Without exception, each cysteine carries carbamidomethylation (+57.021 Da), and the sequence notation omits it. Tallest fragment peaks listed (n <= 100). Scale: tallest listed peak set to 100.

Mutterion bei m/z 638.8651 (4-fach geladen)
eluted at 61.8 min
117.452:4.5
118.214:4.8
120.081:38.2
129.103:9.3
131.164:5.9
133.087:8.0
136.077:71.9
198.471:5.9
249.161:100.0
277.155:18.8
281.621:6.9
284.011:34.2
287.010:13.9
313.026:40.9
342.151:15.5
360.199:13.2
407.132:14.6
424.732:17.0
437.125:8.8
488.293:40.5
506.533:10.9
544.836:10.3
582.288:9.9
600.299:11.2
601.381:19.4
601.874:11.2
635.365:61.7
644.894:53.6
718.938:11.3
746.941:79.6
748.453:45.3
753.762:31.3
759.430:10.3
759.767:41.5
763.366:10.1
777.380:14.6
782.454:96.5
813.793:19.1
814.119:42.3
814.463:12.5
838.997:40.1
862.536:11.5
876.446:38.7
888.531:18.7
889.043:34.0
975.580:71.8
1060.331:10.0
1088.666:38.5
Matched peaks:
mz,ion
360.199,y3 +QGR
488.293,y4 +K
635.365,y5 +F
748.453,y6 +L
975.580,y8 +NL
1088.666,y9 +L
544.836,y9^2
601.381,y10^2 +L
644.894,y11^2 +S
746.941,y13^2 +GF
782.454,y14^2 +A
838.997,y15^2 +I
888.531,y16^2 +V
759.430,y20^3
813.793,y21^3 +Y
277.155,b2 +LY
777.380,b6
876.446,b7 +V
249.161,a2
120.081,Imm-F
136.077,Imm-Y
Call: LYEENKVIAGFSLLNLLFKQGR (confidence 99%)
Monoisotopic mass: 2551.4162 Da | Bonds covered: 14 of 21 | Organism: Homo sapiens | Observed mass: 2551.431 Da

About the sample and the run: Sample source (organism): Homo sapiens. Digestion of the proteins employed trypsin. Tandem mass spectra were obtained by HCD.